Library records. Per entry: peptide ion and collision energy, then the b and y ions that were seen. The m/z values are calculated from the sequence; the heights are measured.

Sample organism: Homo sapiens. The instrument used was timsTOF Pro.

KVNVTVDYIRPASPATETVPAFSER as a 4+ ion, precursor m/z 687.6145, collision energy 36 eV
<pre>
m/z=1285.726 | rel=481 | assignment=b11
m/z=1136.558 | rel=426 | assignment=y10
m/z=1035.510 | rel=537 | assignment=y9
m/z=1021.549 | rel=999 | assignment=b19 2+
m/z=972.015 | rel=823 | assignment=b18 2+
m/z=921.491 | rel=833 | assignment=b17 2+
m/z=906.468 | rel=694 | assignment=y8
m/z=806.446 | rel=370 | assignment=b15 2+
m/z=805.420 | rel=389 | assignment=y7
m/z=770.928 | rel=740 | assignment=b14 2+
m/z=756.425 | rel=398 | assignment=b7
m/z=722.401 | rel=962 | assignment=b13 2+
m/z=706.352 | rel=916 | assignment=y6
m/z=678.885 | rel=509 | assignment=b12 2+
m/z=609.299 | rel=990 | assignment=y5
m/z=594.840 | rel=814 | assignment=b10 2+
m/z=538.262 | rel=620 | assignment=y4
m/z=353.680 | rel=777 | assignment=y6 2+
</pre>

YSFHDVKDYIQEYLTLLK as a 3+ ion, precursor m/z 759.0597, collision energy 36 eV
<pre>
m/z=1625.915 | rel=311 | assignment=y13
m/z=1283.725 | rel=139 | assignment=y10
m/z=1155.510 | rel=394 | assignment=b9
m/z=1008.491 | rel=322 | assignment=b16 2+
m/z=1007.577 | rel=250 | assignment=y8
m/z=992.447 | rel=216 | assignment=b8
m/z=951.949 | rel=660 | assignment=b15 2+
m/z=939.504 | rel=727 | assignment=y15 2+
m/z=901.425 | rel=278 | assignment=b14 2+
m/z=879.519 | rel=488 | assignment=y7
m/z=877.420 | rel=450 | assignment=b7
m/z=870.975 | rel=405 | assignment=y14 2+
m/z=844.883 | rel=488 | assignment=b13 2+
m/z=763.927 | rel=539 | assignment=y12 2+
m/z=763.352 | rel=583 | assignment=b12 2+
m/z=750.476 | rel=583 | assignment=y6
m/z=749.325 | rel=472 | assignment=b6
m/z=698.830 | rel=605 | assignment=b11 2+
m/z=650.257 | rel=999 | assignment=b5
m/z=634.801 | rel=477 | assignment=b10 2+
m/z=587.413 | rel=516 | assignment=y5
m/z=578.259 | rel=666 | assignment=b9 2+
m/z=535.230 | rel=377 | assignment=b4
m/z=496.727 | rel=666 | assignment=b8 2+
m/z=439.214 | rel=283 | assignment=b7 2+
m/z=373.281 | rel=283 | assignment=y3
m/z=251.103 | rel=583 | assignment=b2
</pre>

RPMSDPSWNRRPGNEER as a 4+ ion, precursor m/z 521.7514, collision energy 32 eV
<pre>
m/z=771.345 | rel=388 | assignment=b7
m/z=701.321 | rel=589 | assignment=y6
m/z=692.339 | rel=359 | assignment=b11 2+
m/z=604.269 | rel=862 | assignment=y5
m/z=587.261 | rel=870 | assignment=b5
m/z=385.202 | rel=999 | assignment=b3
m/z=304.162 | rel=460 | assignment=y2
</pre>

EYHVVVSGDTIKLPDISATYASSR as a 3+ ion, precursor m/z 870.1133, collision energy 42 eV
<pre>
m/z=955.484 | rel=526 | assignment=y9
m/z=927.486 | rel=696 | assignment=b17 2+
m/z=842.400 | rel=544 | assignment=y8
m/z=814.409 | rel=473 | assignment=b7
m/z=761.417 | rel=633 | assignment=y14 2+
m/z=755.368 | rel=812 | assignment=y7
m/z=727.377 | rel=589 | assignment=b6
m/z=584.286 | rel=999 | assignment=y11 2+
</pre>

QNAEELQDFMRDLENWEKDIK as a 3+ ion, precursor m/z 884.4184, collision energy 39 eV
<pre>
m/z=1205.073 | rel=815 | assignment=y19 2+
m/z=1196.529 | rel=360 | assignment=b19 2+
m/z=1169.555 | rel=400 | assignment=y18 2+
m/z=1105.033 | rel=512 | assignment=y17 2+
m/z=1074.968 | rel=519 | assignment=b17 2+
m/z=1061.526 | rel=80 | assignment=y8
m/z=1040.512 | rel=711 | assignment=y16 2+
m/z=983.970 | rel=496 | assignment=y15 2+
m/z=932.484 | rel=152 | assignment=y7
m/z=919.941 | rel=527 | assignment=y14 2+
m/z=862.427 | rel=831 | assignment=y13 2+
m/z=818.441 | rel=208 | assignment=y6
m/z=788.893 | rel=272 | assignment=y12 2+
m/z=572.231 | rel=480 | assignment=b5
m/z=503.319 | rel=831 | assignment=y4
m/z=466.745 | rel=887 | assignment=y7 2+
m/z=443.188 | rel=647 | assignment=b4
m/z=375.224 | rel=687 | assignment=y3
m/z=260.197 | rel=783 | assignment=y2
m/z=243.109 | rel=999 | assignment=b2
</pre>